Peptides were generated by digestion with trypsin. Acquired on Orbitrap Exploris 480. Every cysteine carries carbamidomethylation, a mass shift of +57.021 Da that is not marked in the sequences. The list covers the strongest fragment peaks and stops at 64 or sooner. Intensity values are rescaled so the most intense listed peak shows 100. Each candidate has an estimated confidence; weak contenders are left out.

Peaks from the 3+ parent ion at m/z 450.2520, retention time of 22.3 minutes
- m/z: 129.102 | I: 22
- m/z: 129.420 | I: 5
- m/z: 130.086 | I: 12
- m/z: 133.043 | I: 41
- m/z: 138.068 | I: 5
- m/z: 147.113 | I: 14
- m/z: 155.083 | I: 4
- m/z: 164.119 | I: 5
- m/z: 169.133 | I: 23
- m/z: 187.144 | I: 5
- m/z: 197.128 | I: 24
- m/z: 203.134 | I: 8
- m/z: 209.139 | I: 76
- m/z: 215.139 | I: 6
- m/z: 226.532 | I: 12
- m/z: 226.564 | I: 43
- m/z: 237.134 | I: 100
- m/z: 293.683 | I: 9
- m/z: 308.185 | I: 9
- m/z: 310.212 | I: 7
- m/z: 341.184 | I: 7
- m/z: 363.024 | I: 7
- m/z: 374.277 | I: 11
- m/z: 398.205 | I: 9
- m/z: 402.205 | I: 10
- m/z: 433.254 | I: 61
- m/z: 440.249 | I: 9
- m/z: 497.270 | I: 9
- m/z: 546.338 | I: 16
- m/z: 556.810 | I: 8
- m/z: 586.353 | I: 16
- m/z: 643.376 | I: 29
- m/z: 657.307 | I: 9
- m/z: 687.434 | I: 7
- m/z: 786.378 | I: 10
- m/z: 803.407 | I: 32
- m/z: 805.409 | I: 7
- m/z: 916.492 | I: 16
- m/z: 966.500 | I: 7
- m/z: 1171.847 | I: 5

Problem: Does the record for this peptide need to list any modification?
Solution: No, none to report.

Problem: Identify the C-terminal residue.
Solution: Lysine, symbol K.

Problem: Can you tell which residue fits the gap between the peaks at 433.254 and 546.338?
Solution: Subtraction gives 113.084, which matches the residue mass of leucine or isoleucine (L/I) (113.084).

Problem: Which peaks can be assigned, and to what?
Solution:
y1 +K: 147.113
y3 +KV: 374.277
y5 +PD: 586.353
y5(2+): 293.683
y6 +G: 643.376
y7 +C: 803.407
y7(2+): 402.205
y8 +I: 916.492
y10(2+) +PV: 556.810
b2 +HV: 237.134
b4 +PV: 433.254
b5 +I: 546.338
y1-18: 129.102
y1-17: 130.086
y7-17: 786.378
a2: 209.139
GP internal: 155.083
VP-28 internal: 169.133
VP internal: 197.128
PVI internal: 310.212
PDK internal: 341.184
GPDK internal: 398.205
PDKV internal: 440.249
imm(C(cam)): 133.043

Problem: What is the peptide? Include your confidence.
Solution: HVPVICGPDKVK
How sure: confident, 99%

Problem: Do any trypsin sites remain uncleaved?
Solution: n = 1; after K10.